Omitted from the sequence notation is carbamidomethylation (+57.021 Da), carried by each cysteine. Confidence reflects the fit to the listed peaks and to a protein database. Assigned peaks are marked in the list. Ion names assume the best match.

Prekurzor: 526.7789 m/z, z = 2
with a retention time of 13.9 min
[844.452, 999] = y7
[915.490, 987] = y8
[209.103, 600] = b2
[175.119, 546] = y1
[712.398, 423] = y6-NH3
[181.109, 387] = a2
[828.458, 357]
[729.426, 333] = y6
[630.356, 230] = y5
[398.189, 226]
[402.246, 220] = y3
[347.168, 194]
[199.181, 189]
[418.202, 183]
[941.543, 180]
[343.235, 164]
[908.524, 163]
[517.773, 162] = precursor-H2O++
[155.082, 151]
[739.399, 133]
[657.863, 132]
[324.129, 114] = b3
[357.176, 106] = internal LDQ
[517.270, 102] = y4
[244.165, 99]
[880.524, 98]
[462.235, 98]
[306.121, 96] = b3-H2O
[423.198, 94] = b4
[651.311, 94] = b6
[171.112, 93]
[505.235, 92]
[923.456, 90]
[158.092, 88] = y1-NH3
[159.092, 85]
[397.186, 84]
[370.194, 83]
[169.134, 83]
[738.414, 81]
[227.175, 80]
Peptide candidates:
1. HADVLDQVR (prob. 99%)
Modifications: none
Theoretical neutral mass: 1051.5411 Da
Matched intensity: 64%
Bonds covered: 7 of 8
Precursor neutral mass: 1051.543 Da

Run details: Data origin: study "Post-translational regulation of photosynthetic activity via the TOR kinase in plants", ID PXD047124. The sample originates from Nicotiana benthamiana. The sample: material: leaf; treatment: vehicle (DMSO). The digesting enzyme was trypsin. Instrument: Q Exactive; fragmentation: HCD.